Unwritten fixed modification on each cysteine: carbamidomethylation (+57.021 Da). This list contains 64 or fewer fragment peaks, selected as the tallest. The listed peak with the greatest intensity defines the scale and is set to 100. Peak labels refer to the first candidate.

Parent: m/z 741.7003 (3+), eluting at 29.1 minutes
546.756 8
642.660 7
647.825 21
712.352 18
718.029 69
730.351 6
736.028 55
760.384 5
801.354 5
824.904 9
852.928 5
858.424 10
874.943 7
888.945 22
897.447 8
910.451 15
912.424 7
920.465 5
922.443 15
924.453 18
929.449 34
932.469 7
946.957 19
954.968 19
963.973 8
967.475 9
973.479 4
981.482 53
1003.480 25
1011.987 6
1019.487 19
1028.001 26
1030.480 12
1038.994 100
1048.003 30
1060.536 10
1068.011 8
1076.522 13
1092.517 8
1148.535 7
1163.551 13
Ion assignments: 1060.536 is y9+ | 647.825 is y11++ +YA | 1028.001 is y17++ | 1076.522 is y18++ +P | 929.449 is b8+ | 1092.517 is b9+ +Y | 546.756 is b9++ | 1163.551 is b10+ +A | 760.384 is b13++ +ISR | 824.904 is b14++ +E | 888.945 is b15++ +Q | 924.453 is b16++ +A | 981.482 is b17++ +N | 1038.994 is b18++ +D | 897.447 is y15-H2O++ | 954.968 is y16-NH3++ | 1019.487 is y17-NH3++ | 1068.011 is y18-NH3++ | 912.424 is b8-NH3+ | 1030.480 is b18-NH3++ | 736.028 is precursor-NH3+++
Potential peptides:
#1 APENFRVDYAISREQANDK: 99%
Modified residues: none; Chemical formula: C95H147N29O33; Monoisotopic mass: 2222.0716 Da; Precursor error: +3.4 ppm; Share of listed intensity explained: 63%; Bond coverage: 11 of 18; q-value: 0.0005; Stretches of unproven order: E3-D8, I11-R13

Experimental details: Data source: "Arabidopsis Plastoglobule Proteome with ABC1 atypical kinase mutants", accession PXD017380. This one is from Arabidopsis thaliana. The study asks how loss of ABC1 atypical kinases changes the protein composition of chloroplast plastoglobules and thylakoids in Arabidopsis. Wild type and null mutants abc1k1, abc1k3 and abc1k6 were grown on soil, and plastoglobule and thylakoid proteins were separated on two gels (biological replicates). Each lane was cut into gel slices and analysed by label-free LC-MS/MS. Sample conditions: strain: Col-0; time: 2.5 weeks growth; medium: soil, 16 hour photoperiod. Digestion enzyme: trypsin. Spectra were acquired on Q Exactive.